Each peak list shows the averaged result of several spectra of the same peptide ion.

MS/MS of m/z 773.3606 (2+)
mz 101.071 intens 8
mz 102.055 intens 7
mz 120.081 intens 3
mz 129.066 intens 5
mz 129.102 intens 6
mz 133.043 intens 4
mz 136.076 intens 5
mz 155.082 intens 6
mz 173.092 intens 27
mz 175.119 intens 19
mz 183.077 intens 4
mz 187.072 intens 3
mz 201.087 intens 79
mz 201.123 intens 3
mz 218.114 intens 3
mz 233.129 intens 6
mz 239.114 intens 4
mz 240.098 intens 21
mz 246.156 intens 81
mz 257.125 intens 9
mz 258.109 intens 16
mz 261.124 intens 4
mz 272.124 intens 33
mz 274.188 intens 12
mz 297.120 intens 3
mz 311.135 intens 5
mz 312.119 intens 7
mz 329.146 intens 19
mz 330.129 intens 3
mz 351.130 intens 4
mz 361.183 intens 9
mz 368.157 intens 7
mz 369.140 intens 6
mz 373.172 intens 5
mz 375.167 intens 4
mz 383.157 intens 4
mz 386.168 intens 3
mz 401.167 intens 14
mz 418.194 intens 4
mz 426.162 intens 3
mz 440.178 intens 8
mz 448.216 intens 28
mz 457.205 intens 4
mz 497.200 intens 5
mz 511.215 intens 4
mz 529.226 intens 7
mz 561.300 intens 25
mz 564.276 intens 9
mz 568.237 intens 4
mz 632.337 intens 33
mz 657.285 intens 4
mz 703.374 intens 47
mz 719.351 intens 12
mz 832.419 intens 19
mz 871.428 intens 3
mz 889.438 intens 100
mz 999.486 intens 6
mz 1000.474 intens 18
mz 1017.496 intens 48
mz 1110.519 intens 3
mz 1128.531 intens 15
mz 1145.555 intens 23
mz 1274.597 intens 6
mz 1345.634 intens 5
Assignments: [(101.07, "Q immonium"), (102.06, "E immonium"), (173.09, "a2"), (175.12, "y1"), (183.08, "b2-H2O"), (187.07, "int GE"), (201.09, "b2"), (201.12, "int LS"), (240.10, "int EQ-H2O"), (246.16, "y2"), (257.13, "int QQ"), (258.11, "int EQ"), (272.12, "b3"), (311.14, "int AEQ-H2O"), (312.12, "int EAE-H2O"), (329.15, "int AEQ"), (330.13, "int EAE"), (361.18, "y3"), (368.16, "int EQQ-H2O"), (373.17, "a4"), (383.16, "b4-H2O"), (386.17, "int EQQ"), (401.17, "b4"), (448.22, "y4"), (457.21, "int AEQQ"), (511.22, "b5-H2O"), (529.23, "b5"), (561.30, "y5"), (564.28, "y11-H2O²⁺"), (632.34, "y6"), (657.29, "b6"), (703.37, "y7"), (832.42, "y8"), (871.43, "y9-H2O"), (889.44, "y9"), (999.49, "y10-H2O"), (1000.47, "y10-NH3"), (1017.50, "y10"), (1128.53, "y11-NH3"), (1145.56, "y11"), (1274.60, "y12"), (1345.63, "y13")]
Ranking:
  AEAEQQGEAALSDAR, confident
Calculated monoisotopic mass: 1544.7067 Da; Bond coverage: 13 of 14; Species: Homo sapiens

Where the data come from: The sample derives from Homo sapiens. Fragmented by HCD.